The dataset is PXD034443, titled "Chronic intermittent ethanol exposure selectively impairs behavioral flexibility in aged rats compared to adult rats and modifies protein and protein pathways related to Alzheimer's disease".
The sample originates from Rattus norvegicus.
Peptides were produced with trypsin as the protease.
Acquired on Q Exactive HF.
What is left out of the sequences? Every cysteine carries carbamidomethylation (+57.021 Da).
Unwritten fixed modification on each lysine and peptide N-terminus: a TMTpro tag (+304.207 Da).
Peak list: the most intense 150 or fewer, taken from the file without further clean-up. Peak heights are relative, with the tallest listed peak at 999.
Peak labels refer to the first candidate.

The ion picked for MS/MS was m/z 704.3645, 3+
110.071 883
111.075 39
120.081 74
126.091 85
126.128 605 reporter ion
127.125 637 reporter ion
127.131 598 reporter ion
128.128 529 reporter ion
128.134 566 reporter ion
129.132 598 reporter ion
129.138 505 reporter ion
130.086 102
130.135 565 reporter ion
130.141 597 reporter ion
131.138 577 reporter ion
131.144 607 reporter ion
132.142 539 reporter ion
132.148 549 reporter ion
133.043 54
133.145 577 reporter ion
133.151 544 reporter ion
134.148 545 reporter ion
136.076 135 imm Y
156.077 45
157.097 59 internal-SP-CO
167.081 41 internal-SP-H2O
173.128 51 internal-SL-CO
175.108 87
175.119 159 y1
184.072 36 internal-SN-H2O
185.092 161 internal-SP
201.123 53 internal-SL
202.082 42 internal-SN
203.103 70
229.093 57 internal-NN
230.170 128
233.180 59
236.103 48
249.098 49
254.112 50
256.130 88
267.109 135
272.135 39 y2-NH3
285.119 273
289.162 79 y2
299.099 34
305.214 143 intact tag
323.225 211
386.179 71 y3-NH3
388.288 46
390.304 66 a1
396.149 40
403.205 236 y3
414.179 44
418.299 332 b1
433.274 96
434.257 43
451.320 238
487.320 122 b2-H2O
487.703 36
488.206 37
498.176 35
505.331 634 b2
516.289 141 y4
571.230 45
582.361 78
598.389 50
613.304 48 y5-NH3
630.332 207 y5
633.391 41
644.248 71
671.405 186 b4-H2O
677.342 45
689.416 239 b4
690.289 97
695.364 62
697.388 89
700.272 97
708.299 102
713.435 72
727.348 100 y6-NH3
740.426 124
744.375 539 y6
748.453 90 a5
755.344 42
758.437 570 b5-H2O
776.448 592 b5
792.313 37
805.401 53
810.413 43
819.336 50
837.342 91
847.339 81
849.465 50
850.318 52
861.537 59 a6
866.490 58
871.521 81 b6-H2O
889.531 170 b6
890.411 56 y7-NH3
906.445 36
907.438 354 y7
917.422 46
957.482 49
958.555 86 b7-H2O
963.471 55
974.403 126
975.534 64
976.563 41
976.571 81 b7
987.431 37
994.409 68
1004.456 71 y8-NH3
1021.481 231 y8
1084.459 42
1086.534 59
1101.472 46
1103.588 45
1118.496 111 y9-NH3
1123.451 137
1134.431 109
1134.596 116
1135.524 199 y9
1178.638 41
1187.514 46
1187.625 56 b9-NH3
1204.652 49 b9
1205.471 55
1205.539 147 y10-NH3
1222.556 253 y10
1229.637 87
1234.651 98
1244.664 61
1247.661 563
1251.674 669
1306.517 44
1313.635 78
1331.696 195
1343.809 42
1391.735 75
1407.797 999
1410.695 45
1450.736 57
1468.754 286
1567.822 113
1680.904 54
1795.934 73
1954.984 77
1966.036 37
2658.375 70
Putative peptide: ISPSSLSNNYNNINNR (99%)
Modifications: only the fixed ones | Elemental formula: C82[13C]7H144N26[15N]2O31 | Mass error: -0.5 ppm | Matched intensity: 63% | Cleavages seen: 14 of 15 | Protein: Ubiquitin carboxyl-terminal hydrolase (Usp15, A6HQN9) | Location: 241-256 | Protein's organism: Rattus norvegicus | Order not shown by the fragments: P3-S4